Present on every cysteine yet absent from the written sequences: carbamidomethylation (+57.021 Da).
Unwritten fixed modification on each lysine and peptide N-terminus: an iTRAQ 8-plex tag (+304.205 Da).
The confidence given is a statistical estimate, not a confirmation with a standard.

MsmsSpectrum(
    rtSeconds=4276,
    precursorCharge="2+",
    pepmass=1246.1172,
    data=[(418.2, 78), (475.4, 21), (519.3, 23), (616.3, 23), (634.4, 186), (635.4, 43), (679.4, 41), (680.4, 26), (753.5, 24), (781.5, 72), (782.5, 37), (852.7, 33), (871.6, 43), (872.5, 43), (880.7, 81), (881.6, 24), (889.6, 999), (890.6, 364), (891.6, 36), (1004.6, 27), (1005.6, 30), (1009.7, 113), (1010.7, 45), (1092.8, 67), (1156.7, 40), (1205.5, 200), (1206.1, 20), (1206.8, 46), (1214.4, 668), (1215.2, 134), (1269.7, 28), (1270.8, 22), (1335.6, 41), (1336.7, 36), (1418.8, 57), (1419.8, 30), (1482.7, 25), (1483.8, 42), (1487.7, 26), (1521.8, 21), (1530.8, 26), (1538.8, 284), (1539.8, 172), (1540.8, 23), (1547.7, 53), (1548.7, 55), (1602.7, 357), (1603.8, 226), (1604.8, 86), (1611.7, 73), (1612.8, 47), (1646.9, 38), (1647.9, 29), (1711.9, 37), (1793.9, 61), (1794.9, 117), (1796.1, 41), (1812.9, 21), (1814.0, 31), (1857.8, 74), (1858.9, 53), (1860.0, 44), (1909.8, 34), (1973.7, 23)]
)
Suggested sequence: LTDFVEM(ox)IW(diox)DPLSTSQTR (prob. 90%)
PTMs: oxidation on M7 and dioxidation on W9; Mass error: -2.3 ppm; Bonds covered: 11 of 17; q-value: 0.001; From protein: GC-rich sequence DNA-binding factor 2 (Gcfc2, A0A8I6AVA2); Measured neutral mass: 2490.220 Da; Order taken from the database: P11-L12, S13-R18
Fragment assignments: 679.4 is y6 | 889.6 is y8 +PL | 1004.6 is y9 +D | 1335.6 is y11 +IW(diox) | 1482.7 is y12 +M(ox) | 1611.7 is y13 +E | 1857.8 is y15 +FV | 418.2 is b1 +L | 519.3 is b2 +T | 634.4 is b3 +D | 781.5 is b4 +F | 880.7 is b5 +V | 1009.7 is b6 +E | 1156.7 is b7 +M(ox) | 1269.7 is b8 +I | 1487.7 is b9 +W(diox) | 1602.7 is b10 +D | 1812.9 is b12 +PL | 871.6 is y8-H2O | 1205.5 is y10-NH3 | 616.3 is b3-H2O | 1794.9 is b12-H2O | 753.5 is a4 | 852.7 is a5 | 635.4 is b3 M+1 | 782.5 is b4 M+1 | 881.6 is b5 M+1 | 890.6 is y8 M+1 | 1010.7 is b6 M+1 | 1270.8 is b8 M+1 | 1336.7 is y11 M+1 | 1603.8 is b10 M+1 | 1612.8 is y13 M+1 | 1796.1 is b12-H2O M+1 | 1858.9 is y15 M+1

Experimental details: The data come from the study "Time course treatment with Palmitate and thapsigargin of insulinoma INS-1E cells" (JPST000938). Sample species: Rattus rattus. Conditions of this sample: material: INS-1E insulinoma cells; strain: INS-1E. Protease for the digest: trypsin. Data were collected with CID fragmentation on LTQ Orbitrap Velos. The fragment scans are low resolution (about ±0.5 m/z).